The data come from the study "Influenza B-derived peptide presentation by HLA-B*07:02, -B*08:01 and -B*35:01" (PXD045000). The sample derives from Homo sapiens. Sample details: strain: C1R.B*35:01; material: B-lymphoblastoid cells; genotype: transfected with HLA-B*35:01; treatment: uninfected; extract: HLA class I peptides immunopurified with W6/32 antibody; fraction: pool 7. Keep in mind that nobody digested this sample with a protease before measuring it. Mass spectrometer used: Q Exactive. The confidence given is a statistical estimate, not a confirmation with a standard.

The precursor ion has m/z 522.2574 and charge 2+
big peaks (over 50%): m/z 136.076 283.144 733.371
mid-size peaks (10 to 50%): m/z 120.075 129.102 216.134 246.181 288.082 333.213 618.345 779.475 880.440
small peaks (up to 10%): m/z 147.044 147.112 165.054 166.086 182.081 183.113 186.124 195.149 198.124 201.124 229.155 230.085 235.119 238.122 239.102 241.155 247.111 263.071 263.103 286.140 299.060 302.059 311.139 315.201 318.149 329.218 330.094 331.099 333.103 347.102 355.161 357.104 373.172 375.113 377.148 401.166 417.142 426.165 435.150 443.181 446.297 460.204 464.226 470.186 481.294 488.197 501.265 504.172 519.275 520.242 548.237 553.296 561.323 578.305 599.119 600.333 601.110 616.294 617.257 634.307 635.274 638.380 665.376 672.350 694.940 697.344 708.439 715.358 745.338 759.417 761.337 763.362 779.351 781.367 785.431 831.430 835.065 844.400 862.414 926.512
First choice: YFDGDLSKV
Estimated confidence: 99%
Lower-ranked matches: none
Chemical formula: C48H70N10O16
Precursor mass error: +3.0 ppm
Cleavages seen: 7 of 8
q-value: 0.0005
Protein match: Glucosamine-6-phosphate deaminase 2 (GNPDA2, Q8TDQ7)
Protein positions: 173-181
Neutral mass: 1042.500 Da
Residues whose order the peaks leave open: K8-V9
Labelled peaks:
136.076	imm Y
283.144	a(2)
733.371	y(7)
880.440	y(8)
618.345	y(6)
216.134	internal SK
246.181	y(2)
333.213	y(3)
288.082	internal DGD
446.297	y(4)
311.139	b(2)
715.358	y(7)-H2O
401.166	internal DGDL
373.172	internal GDLS
435.150	internal FDGD
561.323	y(5)
263.103	internal FD
426.165	b(3)
286.140	internal GDL
198.124	internal SK-H2O
329.218	internal LSK
183.113	internal LS-H2O
229.155	y(2)-NH3
201.124	internal LS
315.201	y(3)-H2O
600.333	y(6)-H2O